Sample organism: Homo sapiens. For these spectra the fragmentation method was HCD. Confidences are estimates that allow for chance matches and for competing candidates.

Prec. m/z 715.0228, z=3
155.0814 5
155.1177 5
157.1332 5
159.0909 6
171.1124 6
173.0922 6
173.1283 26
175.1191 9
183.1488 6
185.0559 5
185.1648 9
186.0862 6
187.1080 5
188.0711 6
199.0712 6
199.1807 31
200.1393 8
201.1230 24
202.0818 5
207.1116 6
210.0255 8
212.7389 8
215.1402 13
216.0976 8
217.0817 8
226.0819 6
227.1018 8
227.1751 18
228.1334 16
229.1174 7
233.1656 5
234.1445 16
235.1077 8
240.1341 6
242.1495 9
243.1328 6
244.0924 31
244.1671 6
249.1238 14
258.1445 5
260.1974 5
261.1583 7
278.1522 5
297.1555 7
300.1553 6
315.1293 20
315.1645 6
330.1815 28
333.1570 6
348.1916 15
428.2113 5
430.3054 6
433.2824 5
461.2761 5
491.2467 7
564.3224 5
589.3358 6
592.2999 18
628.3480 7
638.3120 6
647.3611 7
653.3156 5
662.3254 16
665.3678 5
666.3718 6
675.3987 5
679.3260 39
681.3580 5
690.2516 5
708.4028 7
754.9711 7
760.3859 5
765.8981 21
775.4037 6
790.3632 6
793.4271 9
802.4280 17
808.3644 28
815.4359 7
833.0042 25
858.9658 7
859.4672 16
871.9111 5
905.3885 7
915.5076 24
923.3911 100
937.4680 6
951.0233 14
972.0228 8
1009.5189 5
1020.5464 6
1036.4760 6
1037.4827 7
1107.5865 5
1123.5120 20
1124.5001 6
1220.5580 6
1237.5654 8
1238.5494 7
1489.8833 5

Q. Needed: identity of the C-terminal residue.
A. Lysine, written K.

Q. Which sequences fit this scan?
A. FSLLQGFINSLDESTQESK, firm, 99%

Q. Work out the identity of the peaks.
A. 234.14 [y2] | 491.25 [y4] | 592.30 [y5] | 679.33 [y6] | 808.36 [y7] | 923.39 [y8] | 1036.48 [y9] | 1123.51 [y10] | 1237.57 [y11] | 235.11 [b2] | 348.19 [b3] | 461.28 [b4] | 589.34 [b5] | 793.43 [b7] | 1020.55 [b9] | 1107.59 [b10] | 173.09 [y3-H2O 2+] | 790.36 [y7-H2O] | 905.39 [y8-H2O] | 330.18 [b3-H2O] | 628.35 [b6-H2O] | 775.40 [b7-H2O] | 207.11 [a2] | 433.28 [a4] | 297.16 [internal-INS-H2O] | 315.16 [internal-INS] | 333.16 [internal-QGF] | 1037.48 [y9 M+1]